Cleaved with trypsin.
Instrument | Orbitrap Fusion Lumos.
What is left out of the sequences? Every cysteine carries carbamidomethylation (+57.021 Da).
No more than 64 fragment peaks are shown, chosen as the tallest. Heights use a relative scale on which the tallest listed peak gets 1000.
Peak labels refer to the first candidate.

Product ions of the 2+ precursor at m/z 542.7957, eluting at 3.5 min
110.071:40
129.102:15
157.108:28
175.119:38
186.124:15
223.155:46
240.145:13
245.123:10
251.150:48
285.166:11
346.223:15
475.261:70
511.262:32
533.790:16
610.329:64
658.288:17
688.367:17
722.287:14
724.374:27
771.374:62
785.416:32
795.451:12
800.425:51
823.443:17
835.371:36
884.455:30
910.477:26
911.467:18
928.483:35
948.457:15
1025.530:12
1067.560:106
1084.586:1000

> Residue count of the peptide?
Number of residues: 9.

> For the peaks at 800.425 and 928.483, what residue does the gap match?
Peak-to-peak difference 128.058; matches glutamine (Q), residue mass 128.059.

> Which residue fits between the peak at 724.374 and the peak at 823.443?
Gap of 99.069 observed, consistent with residue mass 99.068 for valine (V).

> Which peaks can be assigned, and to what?
- y1-18, 157.108
- y1, 175.119
- y2-17, 245.123
- b2, 285.166
- y4, 475.261
- precursor-18(2+), 533.790
- b5, 610.329
- b6, 724.374
- a7, 795.451
- y7, 800.425
- b7, 823.443
- b8, 910.477
- y8, 928.483
- precursor, 1084.586

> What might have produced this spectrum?
* RQPIDNVSR [99%]

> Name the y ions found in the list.
y1, y4, y7 and y8.

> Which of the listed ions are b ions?
b2, b5, b6, b7 and b8.

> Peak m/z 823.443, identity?
The ion b7 gives the peak at m/z 823.443; it corresponds to the first 7 residues (RQPIDNV), charge 1+.

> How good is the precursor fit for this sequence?
With a calculated m/z of 542.7965, the error comes to -1.5 ppm.